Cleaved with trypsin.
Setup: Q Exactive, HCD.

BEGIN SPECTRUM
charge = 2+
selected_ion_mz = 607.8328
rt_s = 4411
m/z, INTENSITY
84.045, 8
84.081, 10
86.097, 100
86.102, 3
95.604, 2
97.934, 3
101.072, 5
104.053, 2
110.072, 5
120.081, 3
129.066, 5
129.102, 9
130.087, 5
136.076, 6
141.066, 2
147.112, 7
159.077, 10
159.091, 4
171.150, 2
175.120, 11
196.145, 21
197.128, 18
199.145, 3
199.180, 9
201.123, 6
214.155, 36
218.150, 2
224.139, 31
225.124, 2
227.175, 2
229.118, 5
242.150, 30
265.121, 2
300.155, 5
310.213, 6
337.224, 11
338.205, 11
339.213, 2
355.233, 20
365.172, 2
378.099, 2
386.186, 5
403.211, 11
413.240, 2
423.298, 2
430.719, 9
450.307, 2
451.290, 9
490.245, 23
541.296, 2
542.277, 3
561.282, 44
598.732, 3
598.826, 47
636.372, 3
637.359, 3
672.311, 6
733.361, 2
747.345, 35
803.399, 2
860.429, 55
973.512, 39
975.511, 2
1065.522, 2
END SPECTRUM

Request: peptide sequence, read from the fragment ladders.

With m/z 607.8328 and charge 2+, the precursor has a neutral mass of 1213.651 Da.

Beginning at water plus a proton (19.018), read the y ions from the C-terminus:
y1 175.120: +156.102 = R
y3 403.211: +228.091 = a gap that may be M + P, or N + N (this step gives no order)
y4 490.245: +87.034 = S
y5 561.282: +71.037 = A
y6 747.345: +186.063 = E(+57.02)
y7 860.429: +113.084 = L/I
y8 973.512: +113.083 = L/I
From the end of the y ladder to the whole peptide (MH+): 241.15 = a gap that may be L/I + Q (this step gives no order)

We read the b series from the N-terminus, starting from a proton (1.007):
b2 242.150: +241.143 = a gap that may be L/I + Q (this step gives no order)
b3 355.233: +113.083 = L/I

These steps get as far as (241.143 Da)LLE[+57.0215]AS(228.091 Da)R, leaving the gaps open. Any L could be I.

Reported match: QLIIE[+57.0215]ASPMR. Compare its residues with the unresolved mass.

Gap 241.143 -> QL (241.143)
Gap 228.091 -> PM (228.093)
The peptide's calculated mass is 1213.649 Da.

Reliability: fairly confident, 90%
Peak annotations:
imm(Q-NH3): 84.045
imm(L/I): 86.097
a1: 101.072
imm(M): 104.053
internal AS-H2O: 141.066
internal AS: 159.077
y1: 175.120
internal LI-CO: 199.180
a2: 214.155
b2-H2O: 224.139
b2-NH3: 225.124
internal LI: 227.175
b2: 242.150
internal IE[+57.0215]: 300.155
b3-H2O: 337.224
b3-NH3: 338.205
b3: 355.233
y6-H2O++: 365.172
y3-NH3: 386.186
y3: 403.211
internal IIE[+57.0215]: 413.240
y7++: 430.719
b4-H2O: 450.307
b4-NH3: 451.290
y4: 490.245
y5: 561.282
prec-H2O++: 598.826
b5-H2O: 636.372
b5-NH3: 637.359
y6: 747.345
y7: 860.429
y8: 973.512